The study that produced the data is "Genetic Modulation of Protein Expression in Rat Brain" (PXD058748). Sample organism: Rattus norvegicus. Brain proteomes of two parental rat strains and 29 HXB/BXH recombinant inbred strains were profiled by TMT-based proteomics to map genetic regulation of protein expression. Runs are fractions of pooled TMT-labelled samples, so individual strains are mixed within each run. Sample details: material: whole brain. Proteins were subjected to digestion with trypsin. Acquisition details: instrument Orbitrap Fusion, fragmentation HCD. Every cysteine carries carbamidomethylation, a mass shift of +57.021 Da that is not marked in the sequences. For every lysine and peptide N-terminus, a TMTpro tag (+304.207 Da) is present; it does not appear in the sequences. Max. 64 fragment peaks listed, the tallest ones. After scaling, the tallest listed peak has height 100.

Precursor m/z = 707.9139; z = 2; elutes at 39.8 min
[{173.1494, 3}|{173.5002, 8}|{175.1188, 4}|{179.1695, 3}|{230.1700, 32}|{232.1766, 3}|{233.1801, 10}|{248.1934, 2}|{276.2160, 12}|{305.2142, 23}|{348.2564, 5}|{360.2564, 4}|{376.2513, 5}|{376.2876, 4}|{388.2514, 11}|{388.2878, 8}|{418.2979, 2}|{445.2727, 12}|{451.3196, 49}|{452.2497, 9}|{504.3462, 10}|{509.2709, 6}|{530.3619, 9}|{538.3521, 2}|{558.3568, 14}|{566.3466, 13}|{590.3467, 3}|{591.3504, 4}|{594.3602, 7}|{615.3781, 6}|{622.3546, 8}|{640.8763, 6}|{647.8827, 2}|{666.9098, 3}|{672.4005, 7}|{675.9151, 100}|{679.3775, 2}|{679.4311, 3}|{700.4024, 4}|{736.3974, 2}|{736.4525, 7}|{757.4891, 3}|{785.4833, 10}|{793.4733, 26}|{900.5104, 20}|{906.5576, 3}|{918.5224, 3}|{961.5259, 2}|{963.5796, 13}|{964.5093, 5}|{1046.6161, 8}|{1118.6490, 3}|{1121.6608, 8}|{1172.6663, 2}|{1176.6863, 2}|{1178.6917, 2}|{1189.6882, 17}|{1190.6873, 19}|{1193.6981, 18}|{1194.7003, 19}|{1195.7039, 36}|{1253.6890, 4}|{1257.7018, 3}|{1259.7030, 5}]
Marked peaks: 451.3196 [y1 +K]; 566.3466 [y2 +D]; 679.4311 [y3 +L]; 736.4525 [y4 +G]; 793.4733 [y5 +G]; 906.5576 [y6 +I]; 963.5796 [y7 +G]; 452.2497 [b1 +M[Oxidation]]; 509.2709 [b2 +G]; 622.3546 [b3 +I]; 679.3775 [b4 +G]; 736.3974 [b5 +G]; 964.5093 [b7 +LD]; 445.2727 [y6-NH3²⁺]; 558.3568 [b3-CH4SO]; 615.3781 [b4-CH4SO]; 672.4005 [b5-CH4SO]; 785.4833 [b6-CH4SO]; 900.5104 [b7-CH4SO]; 594.3602 [a3]; 675.9151 [precursor-CH4SO²⁺]; 305.2142 [tag ion]
Best match: M[Oxidation]GIGGLDK (confidence 99%)
Modifications: oxidation on M1
Calculated mass: 1413.8147 Da
Mass error: -1.0 ppm
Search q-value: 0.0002
Protein: Vesicle-fusing ATPase (Nsf, Q9QUL6)
Residues: 218-225
Order not fixed by the main ion series: none